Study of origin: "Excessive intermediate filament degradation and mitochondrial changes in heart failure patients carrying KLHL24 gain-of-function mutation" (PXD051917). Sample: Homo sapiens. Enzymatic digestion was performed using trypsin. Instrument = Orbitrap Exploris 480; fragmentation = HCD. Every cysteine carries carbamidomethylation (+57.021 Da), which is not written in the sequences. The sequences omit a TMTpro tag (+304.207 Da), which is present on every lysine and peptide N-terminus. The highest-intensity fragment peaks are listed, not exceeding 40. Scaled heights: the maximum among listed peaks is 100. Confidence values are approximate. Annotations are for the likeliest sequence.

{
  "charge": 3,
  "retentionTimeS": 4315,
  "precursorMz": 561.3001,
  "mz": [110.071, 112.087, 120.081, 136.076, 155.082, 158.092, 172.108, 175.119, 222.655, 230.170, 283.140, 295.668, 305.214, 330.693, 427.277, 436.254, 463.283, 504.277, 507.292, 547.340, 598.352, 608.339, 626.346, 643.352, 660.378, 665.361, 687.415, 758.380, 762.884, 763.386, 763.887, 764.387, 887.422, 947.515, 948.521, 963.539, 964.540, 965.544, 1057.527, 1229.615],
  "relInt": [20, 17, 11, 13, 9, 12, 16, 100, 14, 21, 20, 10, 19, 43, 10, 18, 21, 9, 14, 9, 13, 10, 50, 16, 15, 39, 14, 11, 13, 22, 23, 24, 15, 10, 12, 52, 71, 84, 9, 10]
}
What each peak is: 175.119 = y1; 330.693 = y5²⁺; 665.361 = b4; 305.214 = whole tag; 436.254 = b1; 112.087 = imm. R-NH3; 643.352 = y5-NH3; 660.378 = y5; 887.422 = y7-NH3; 222.655 = y3²⁺; 507.292 = b2; 158.092 = y1-NH3; 758.380 = y6-NH3; 608.339 = b3; 427.277 = y3-NH3; 1229.615 = y11-NH3; 1057.527 = y9-NH3
Peptide call: MATGIEDSELRR (99%)
Molecular formula: C63[13C]7H121N19[15N]2O24S
Calculated monoisotopic mass: 1680.8790 Da
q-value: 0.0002
Source protein: Cullin-4A (CUL4A, Q13619)
Residues: 615-626
Observed mass: 1680.878 Da
Residues whose order the peaks leave open: I5-D7, S8-E9, L10-R11